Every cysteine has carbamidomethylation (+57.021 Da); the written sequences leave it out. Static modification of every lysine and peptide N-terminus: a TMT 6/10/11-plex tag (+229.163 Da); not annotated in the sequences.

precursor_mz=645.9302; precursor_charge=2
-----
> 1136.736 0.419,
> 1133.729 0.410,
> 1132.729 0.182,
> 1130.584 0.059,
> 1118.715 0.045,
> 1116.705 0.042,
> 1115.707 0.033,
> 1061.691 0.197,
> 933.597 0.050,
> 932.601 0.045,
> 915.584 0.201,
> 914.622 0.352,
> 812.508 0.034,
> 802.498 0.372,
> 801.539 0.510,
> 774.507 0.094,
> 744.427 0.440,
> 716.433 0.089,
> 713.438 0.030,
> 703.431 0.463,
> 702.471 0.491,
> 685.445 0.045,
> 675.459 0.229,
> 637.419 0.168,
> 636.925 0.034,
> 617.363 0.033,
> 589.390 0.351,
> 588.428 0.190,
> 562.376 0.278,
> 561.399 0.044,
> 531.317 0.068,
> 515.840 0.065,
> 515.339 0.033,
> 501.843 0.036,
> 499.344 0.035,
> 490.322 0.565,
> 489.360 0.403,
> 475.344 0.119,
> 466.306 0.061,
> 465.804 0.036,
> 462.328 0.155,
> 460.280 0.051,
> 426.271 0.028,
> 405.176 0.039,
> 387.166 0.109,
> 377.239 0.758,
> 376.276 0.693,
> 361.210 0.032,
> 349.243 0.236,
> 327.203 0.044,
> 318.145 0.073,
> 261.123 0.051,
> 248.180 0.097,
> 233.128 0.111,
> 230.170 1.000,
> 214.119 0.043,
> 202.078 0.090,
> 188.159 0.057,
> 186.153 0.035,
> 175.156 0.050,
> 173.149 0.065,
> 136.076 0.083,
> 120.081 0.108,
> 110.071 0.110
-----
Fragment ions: 120.081: Imm-F, 214.119: internal VN, 230.170: intact tag, 327.203: internal IVN, 349.243: a1, 376.276: y1, 377.239: b1, 426.271: internal IVNV, 462.328: a2, 489.360: y2, 490.322: b2, 561.399: a3, 588.428: y3, 589.390: b3, 636.925: precursor-H2O^2, 637.419: precursor-NH3^2, 685.445: y4-NH3, 702.471: y4, 703.431: b4, 774.507: a5, 801.539: y5, 802.498: b5, 914.622: y6, 915.584: b6
Candidate peptides: {"FIVNVLK": "firm"}
PTMs: only the fixed ones
Elemental formula: C57[13C]8H109N11[15N]2O13
Mass error: -1.4 ppm
Share of listed intensity explained: 64%
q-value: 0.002
Residues the ladder does not order: none

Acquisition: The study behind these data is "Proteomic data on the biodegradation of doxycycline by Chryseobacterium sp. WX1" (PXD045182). Sample origin: Chryseobacterium sp. P567. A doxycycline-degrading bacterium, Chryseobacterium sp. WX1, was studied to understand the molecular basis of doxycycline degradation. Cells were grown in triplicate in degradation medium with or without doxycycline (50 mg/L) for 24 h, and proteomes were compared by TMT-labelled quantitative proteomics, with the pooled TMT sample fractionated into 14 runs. Experimental condition: strain: WX1; material: cells; time: 24 h; medium: doxycycline degradation medium. The protease here was trypsin. Spectra were acquired by HCD fragmentation; the instrument was Orbitrap Exploris 480.